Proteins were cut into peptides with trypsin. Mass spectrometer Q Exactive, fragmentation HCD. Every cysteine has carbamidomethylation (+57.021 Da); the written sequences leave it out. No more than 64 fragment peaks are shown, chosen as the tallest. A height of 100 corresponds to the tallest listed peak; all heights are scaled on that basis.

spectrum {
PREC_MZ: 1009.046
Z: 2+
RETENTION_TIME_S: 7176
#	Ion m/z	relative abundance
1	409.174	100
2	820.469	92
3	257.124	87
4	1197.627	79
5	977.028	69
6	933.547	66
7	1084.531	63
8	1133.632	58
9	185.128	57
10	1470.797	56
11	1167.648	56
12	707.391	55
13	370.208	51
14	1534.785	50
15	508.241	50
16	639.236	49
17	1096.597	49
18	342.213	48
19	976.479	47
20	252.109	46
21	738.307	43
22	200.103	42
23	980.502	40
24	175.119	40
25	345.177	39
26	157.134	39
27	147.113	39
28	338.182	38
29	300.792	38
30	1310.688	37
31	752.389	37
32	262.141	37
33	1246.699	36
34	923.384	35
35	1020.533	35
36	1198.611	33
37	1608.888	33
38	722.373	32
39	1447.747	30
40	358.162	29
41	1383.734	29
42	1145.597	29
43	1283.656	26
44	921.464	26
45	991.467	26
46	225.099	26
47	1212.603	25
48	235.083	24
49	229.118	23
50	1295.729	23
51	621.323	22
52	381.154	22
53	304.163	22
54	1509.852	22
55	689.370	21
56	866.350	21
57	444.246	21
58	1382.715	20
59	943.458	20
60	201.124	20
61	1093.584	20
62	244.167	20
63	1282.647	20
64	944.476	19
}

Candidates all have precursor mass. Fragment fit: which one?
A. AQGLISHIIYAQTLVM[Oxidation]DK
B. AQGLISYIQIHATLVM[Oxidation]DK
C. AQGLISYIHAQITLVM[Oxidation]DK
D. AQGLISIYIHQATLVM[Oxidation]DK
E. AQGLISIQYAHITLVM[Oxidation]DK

Candidate A: AQGLISHIIYAQTLVM[Oxidation]DK. How many b and y ions does each candidate match? 23 for A, 14 for B, 14 for C, 16 for D and 14 for E.

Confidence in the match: almost certain, 99%
Fragment annotation:
- 147.113: y1
- 200.103: b2
- 201.124: internal IS
- 225.099: internal SH
- 257.124: b3
- 262.141: y2
- 338.182: internal ISH
- 342.213: a4
- 345.177: y3-CH4SO
- 370.208: b4
- 409.174: y3
- 444.246: y4-CH4SO
- 508.241: y4
- 621.323: y5
- 689.370: b7-H2O
- 707.391: b7
- 722.373: y6
- 820.469: b8
- 921.464: y8
- 933.547: b9
- 1020.533: y9-CH4SO
- 1084.531: y9
- 1096.597: b10
- 1167.648: b11
- 1197.627: y10
- 1246.699: y11-CH4SO
- 1295.729: b12
- 1310.688: y11
- 1447.747: y12
- 1470.797: y13-CH4SO
- 1509.852: b14
- 1534.785: y13
- 1608.888: b15